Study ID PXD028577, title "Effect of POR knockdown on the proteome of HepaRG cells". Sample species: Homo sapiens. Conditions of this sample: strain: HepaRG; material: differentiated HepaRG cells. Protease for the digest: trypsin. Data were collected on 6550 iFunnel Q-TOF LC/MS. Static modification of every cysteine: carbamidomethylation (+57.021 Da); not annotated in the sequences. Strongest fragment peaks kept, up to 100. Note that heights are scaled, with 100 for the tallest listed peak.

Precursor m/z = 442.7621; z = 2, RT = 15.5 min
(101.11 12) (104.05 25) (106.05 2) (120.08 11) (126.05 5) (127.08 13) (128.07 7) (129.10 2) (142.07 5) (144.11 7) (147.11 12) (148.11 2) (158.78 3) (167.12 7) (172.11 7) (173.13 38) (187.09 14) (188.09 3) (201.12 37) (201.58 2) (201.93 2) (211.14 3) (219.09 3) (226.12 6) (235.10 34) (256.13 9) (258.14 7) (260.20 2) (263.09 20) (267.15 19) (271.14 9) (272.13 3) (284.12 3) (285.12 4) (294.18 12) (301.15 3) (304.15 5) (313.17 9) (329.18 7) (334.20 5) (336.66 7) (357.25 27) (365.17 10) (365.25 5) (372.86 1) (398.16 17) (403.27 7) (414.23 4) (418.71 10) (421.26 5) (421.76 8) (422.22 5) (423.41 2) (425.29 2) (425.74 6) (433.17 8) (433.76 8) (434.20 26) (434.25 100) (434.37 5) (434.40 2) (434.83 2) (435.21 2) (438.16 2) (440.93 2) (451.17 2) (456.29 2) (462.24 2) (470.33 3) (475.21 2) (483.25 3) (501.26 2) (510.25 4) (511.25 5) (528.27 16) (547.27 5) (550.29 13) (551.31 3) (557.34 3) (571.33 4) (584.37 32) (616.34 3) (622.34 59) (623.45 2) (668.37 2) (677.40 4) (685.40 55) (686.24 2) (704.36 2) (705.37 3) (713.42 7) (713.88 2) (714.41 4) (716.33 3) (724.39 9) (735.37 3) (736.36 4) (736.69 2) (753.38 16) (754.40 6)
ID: (carb)-KENIPLK (prob. 45%) or K(carb)ENIPLK (prob. 45%)
Localization is not certain.
Precursor neutral mass: 883.510 Da
Ions assigned for the leading candidate:
| m/z | ion |
|---|---|
| 101.11 | K immonium |
| 129.10 | y1-H2O |
| 144.11 | a1 |
| 147.11 | y1 |
| 172.11 | b1 |
| 256.13 | b4-NH3^2 |
| 260.20 | y2 |
| 284.12 | b2-NH3 |
| 301.15 | b2 |
| 313.17 | b5^2 |
| 357.25 | y3 |
| 398.16 | b3-NH3 |
| 433.76 | prec-H2O^2 |
| 434.25 | prec-NH3^2 |
| 470.33 | y4 |
| 511.25 | b4-NH3 |
| 528.27 | b4 |
| 584.37 | y5 |
| 713.42 | y6 |